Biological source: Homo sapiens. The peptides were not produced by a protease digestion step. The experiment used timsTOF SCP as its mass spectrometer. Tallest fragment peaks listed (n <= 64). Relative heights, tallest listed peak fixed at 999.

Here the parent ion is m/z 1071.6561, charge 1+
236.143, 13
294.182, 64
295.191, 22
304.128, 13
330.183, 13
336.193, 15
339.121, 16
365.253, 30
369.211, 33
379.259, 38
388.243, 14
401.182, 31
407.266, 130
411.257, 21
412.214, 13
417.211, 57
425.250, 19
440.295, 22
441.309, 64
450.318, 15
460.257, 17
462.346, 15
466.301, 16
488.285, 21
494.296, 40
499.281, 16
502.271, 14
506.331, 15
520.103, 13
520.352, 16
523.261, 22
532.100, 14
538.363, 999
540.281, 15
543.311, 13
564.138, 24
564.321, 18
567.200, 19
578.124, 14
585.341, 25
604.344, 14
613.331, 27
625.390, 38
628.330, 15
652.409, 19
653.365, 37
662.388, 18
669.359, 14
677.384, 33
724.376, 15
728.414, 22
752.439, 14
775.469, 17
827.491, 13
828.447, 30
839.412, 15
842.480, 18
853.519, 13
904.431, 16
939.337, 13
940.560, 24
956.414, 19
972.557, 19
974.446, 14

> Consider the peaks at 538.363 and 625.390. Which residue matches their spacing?
Subtraction gives 87.027, which matches the residue mass of serine (S) (87.032).

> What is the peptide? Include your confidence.
VLFSSPPVIL
ID confidence: almost certain
Runners-up: none close

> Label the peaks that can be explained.
PPV internal at 294.182 | PPV internal 13C at 295.191 | PPVI internal at 407.266 | y(4) at 441.309 | y(5) at 538.363 | b(6)-H2O at 613.331 | y(6) at 625.390 | b(7) at 728.414 | b(8) at 827.491 | b(9) at 940.560 | y(9) at 972.557

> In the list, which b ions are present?
b7, b8 and b9.

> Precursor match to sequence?
A theoretical m/z of 1071.6449 puts the error at +10.5 ppm.